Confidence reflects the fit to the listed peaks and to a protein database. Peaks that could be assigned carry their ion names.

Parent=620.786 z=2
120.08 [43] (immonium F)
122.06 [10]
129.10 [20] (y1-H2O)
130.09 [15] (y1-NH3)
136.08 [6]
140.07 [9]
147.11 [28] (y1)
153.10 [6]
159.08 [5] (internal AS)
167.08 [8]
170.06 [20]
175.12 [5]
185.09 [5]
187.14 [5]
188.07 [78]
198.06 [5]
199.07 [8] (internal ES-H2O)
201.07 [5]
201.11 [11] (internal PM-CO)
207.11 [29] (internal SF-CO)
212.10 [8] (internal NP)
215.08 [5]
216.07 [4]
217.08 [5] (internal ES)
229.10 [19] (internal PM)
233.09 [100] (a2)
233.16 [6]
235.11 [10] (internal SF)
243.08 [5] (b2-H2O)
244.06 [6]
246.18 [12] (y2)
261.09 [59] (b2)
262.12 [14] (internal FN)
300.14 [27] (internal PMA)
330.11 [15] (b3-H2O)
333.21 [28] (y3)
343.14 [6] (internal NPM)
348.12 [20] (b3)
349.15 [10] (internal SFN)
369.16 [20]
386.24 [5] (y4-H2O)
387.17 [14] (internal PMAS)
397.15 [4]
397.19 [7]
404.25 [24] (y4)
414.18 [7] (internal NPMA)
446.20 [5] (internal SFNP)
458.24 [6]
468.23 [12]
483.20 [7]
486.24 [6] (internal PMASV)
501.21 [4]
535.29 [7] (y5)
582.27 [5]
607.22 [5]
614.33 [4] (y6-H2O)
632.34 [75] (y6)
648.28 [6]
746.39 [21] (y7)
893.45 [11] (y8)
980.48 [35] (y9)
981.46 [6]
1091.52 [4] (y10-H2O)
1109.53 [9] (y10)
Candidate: MESFNPMASVK (firm)
PTMs: none
Elemental formula: C53H85N13O17S2
Intensity explained: 73%
Bonds covered: 10 of 10
Species: Kuenenia stuttgartiensis
Precursor neutral mass: 1239.557 Da
Residues whose order the peaks leave open: none

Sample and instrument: Species in the dataset: Candidatus Kuenenia stuttgartensis and Candidatus Brocadia sapporoensis. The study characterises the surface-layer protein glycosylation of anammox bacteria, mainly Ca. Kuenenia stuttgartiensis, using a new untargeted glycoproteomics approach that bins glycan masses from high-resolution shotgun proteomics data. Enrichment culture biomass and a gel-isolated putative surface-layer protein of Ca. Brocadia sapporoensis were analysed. The sample: material: enrichment culture biomass. Protein digestion was performed with trypsin. Acquisition: HCD on Q Exactive.